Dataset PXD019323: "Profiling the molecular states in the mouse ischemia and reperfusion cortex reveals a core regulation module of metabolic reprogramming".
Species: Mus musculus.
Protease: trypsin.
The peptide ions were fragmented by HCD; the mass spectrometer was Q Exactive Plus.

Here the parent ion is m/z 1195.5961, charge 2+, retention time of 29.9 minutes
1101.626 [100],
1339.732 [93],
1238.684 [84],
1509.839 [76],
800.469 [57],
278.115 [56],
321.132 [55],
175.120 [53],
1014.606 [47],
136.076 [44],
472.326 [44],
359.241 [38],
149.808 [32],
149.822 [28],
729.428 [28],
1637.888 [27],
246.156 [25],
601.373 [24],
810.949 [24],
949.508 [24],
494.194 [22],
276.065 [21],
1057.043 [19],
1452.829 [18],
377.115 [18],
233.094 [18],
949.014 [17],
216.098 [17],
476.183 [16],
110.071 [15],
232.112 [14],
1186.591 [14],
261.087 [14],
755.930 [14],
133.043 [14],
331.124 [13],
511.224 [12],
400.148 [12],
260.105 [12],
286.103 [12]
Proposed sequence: YNTDC(+57.02)VQGLTHSK(+86.04)AQEILAR
Confidence: 0.90
PTMs: carbamidomethylation on C5 and hydroxyisobutyrylation on K13
Chemical formula: C101H164N30O35S
Intensity explained: 84%
Bonds covered: 16 of 19
Taxon: Mus musculus
Observed mass: 2389.178 Da
Residues whose order the peaks leave open: Y1-N2, T3-D4, C5-V6
Annotated peaks:
imm. H: 110.071
imm. C(cam): 133.043
imm. Y: 136.076
y1: 175.120
NT internal: 216.098
y2: 246.156
b2-H2O: 260.105
b2-NH3: 261.087
DC(+57.02) internal: 276.065
b2: 278.115
NTD internal: 331.124
y3: 359.241
TDC(+57.02) internal: 377.115
y4: 472.326
b4-H2O: 476.183
b4: 494.194
y5: 601.373
y6: 729.428
y7: 800.469
y14-NH3 2+: 810.949
y16 2+: 949.014
y16 2+ isotope: 949.508
y8: 1014.606
y18 2+: 1057.043
y9: 1101.626
precursor-H2O 2+: 1186.591
y10: 1238.684
y11: 1339.732
y12: 1452.829
y13: 1509.839
y14: 1637.888